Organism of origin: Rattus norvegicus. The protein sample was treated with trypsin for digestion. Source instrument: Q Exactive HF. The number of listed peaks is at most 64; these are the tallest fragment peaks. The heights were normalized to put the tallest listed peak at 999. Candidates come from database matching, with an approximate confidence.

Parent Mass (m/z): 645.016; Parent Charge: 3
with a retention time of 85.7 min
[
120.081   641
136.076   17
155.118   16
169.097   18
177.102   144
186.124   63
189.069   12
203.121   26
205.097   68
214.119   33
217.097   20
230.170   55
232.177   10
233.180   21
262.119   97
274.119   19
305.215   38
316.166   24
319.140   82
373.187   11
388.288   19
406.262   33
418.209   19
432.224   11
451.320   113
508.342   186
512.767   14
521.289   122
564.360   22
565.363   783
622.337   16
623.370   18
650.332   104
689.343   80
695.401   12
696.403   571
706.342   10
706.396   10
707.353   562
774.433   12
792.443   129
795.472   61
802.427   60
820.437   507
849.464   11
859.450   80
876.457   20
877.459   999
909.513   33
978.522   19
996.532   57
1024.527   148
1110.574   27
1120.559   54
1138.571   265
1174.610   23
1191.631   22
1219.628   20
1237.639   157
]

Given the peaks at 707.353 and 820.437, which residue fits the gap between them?
Gap: 113.084 | Match: leucine or isoleucine (L/I) | Residue mass: 113.084

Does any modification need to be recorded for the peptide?
Yes, the peptide carries a TMTpro tag on the N-terminus and a TMTpro tag on K13.

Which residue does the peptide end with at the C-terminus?
K, lysine.

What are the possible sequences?
(+304.21)-TDEGLGFNVMGGK(+304.21)
Posterior probability: 99%

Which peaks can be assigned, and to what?
120.08 immonium F; 177.10 int. GF-CO; 186.12 int. NV-CO; 189.07 int. MG; 205.10 int. GF; 214.12 int. NV; 262.12 int. FN; 305.22 intact tag; 319.14 int. GFN; 406.26 b1; 418.21 int. GFNV; 432.22 int. LGFN; 451.32 y1; 508.34 y2; 521.29 b2; 565.36 y3; 622.34 a3; 650.33 b3; 689.34 b4-H2O; 696.40 y4; 707.35 b4; 792.44 a5; 795.47 y5; 802.43 b5-H2O; 820.44 b5; 849.46 a6; 859.45 b6-H2O; 877.46 b6; 909.51 y6; 996.53 a7; 1024.53 b7; 1110.57 a8; 1120.56 b8-H2O; 1138.57 b8; 1219.63 b9-H2O; 1237.64 b9

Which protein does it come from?
Protein lin-7 homolog A (Lin7a, Q9Z250), residues 114 to 126.

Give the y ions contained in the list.
y1, y2, y3, y4, y5 and y6.

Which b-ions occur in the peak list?
b1, b2, b3, b4, b5, b6, b7, b8 and b9.